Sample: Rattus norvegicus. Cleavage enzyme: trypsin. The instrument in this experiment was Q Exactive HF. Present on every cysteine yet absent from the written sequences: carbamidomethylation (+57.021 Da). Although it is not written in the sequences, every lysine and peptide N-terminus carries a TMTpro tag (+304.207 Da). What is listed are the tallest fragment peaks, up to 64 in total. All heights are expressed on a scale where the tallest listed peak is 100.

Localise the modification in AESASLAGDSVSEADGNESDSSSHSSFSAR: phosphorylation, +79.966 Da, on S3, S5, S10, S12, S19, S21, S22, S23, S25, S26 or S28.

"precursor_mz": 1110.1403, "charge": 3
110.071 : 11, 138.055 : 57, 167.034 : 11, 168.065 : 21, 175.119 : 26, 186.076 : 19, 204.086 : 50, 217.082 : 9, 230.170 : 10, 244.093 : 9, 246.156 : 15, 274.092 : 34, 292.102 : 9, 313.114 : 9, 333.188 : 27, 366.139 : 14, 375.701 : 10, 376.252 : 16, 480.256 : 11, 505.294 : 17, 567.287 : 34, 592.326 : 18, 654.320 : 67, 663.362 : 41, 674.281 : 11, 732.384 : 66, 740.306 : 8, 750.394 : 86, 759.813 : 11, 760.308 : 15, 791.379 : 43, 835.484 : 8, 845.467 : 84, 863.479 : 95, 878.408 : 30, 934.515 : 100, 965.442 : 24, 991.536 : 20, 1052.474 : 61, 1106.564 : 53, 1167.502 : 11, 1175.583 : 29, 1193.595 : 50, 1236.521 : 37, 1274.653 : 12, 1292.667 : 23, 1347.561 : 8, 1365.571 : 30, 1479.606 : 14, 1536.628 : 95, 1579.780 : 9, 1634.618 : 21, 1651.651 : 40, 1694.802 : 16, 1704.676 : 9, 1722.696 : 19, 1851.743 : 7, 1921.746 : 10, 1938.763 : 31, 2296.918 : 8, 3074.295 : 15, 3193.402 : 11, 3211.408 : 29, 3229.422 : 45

What is seen for y10 at 1052.474 and y11 at 1167.502 fits S19 and does not fit S21. Checked against y9 at 965.442, y10 at 1052.474 and y11 at 1167.502: S19 fits, no fit for S22. The assignment to S19 agrees with y8 at 878.408, y9 at 965.442 and y10 at 1052.474, while the assignment to S23 does not. Modified at S19: AESASLAGDSVSEADGNES[Phospho]DSSSHSSFSAR.

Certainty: secure
What each peak is:
b7: 934.515
y15-H3PO4: 1536.628
b6: 863.479
b5: 750.394
b6-H2O: 845.467
y6: 654.320
b5-H2O: 732.384
y10: 1052.474
b9: 1106.564
b10: 1193.595
y7: 791.379
b4: 663.362
y16-H3PO4: 1651.651
y12-H3PO4: 1236.521
y5: 567.287
y19-H3PO4: 1938.763
y13-H3PO4: 1365.571
y8: 878.408
b10-H2O: 1175.583
y3: 333.188
y1: 175.119
y9: 965.442
b11: 1292.667
y15: 1634.618
b8: 991.536
y17-H3PO4: 1722.696
b3: 592.326
b2: 505.294
b15: 1694.802
b1: 376.252
y2: 246.156
y14-H3PO4: 1479.606
b11-H2O: 1274.653
y11: 1167.502
y4: 480.256
immonium H: 110.071
int ES: 217.082
int NE: 244.093
b14: 1579.780
a6: 835.484
y23-H3PO4: 2296.918
y14-H3PO4++: 740.306
y18-H3PO4: 1851.743